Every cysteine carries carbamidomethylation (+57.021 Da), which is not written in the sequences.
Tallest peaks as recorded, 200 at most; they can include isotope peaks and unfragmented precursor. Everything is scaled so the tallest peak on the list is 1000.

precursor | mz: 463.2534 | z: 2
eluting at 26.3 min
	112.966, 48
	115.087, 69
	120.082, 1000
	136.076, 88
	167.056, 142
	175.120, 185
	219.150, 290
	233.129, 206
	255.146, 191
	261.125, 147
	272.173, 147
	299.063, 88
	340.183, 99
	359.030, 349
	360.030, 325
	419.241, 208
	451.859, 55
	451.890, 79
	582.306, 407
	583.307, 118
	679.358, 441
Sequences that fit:
#1 VFPYFPR, 0.99
PTMs: none
Matched intensity: 75%
Bonds covered: 5 of 6
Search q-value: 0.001
From protein: Hyaluronan and proteoglycan link protein 1 (HAPLN1, P10915)
Residues: 160-166
Termini: one end was not made by the enzyme
Identified fragments: 120.082 F immonium, 136.076 Y immonium, 175.120 y1, 219.150 a2, 233.129 internal PY-CO, 255.146 y2-NH3, 261.125 internal PY, 272.173 y2, 340.183 y5++, 419.241 y3, 582.306 y4, 583.307 y4 isotope, 679.358 y5

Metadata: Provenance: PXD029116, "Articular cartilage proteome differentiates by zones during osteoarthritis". Origin (species): Homo sapiens. Sample conditions: material: articular cartilage; extract: deep zone. Proteins were subjected to digestion with trypsin. Mass spectrometer: Q Exactive.